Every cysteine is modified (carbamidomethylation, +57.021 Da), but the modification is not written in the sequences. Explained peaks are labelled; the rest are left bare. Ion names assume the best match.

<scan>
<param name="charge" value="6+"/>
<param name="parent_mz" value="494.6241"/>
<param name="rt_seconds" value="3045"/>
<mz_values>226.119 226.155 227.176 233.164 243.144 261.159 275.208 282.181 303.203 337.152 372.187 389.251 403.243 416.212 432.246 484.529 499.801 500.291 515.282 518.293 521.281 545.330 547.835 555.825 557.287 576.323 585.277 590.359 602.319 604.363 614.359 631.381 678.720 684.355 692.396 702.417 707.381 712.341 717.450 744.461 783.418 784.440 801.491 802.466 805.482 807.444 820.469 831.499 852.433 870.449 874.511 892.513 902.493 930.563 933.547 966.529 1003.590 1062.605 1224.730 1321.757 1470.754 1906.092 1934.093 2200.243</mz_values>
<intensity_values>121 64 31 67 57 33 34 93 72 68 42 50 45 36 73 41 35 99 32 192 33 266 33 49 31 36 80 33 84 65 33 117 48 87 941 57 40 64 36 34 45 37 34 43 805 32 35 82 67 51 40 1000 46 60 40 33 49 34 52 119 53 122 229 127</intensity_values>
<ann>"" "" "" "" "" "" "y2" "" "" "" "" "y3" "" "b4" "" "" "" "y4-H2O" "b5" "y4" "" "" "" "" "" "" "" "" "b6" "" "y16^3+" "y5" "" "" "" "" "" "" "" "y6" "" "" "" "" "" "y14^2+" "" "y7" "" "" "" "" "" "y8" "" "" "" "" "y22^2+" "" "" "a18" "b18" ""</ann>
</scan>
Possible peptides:
1) TAKDVSPKPVVVKYGLNHVVSLIENKK | near certain
Modified residues: none; Chemical formula: C135H228N36O38; Matched intensity: 19%; Bond coverage: 13 of 26; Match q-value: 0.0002; Precursor neutral mass: 2961.701 Da

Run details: The biological source of the sample is Candida albicans. Sample details: strain: T0; genotype: wild type; material: cells; medium: YPD; time: exponential phase (OD 1.0-1.5). Proteins were proteolysed with trypsin. Mass spectrometer used: Q Exactive.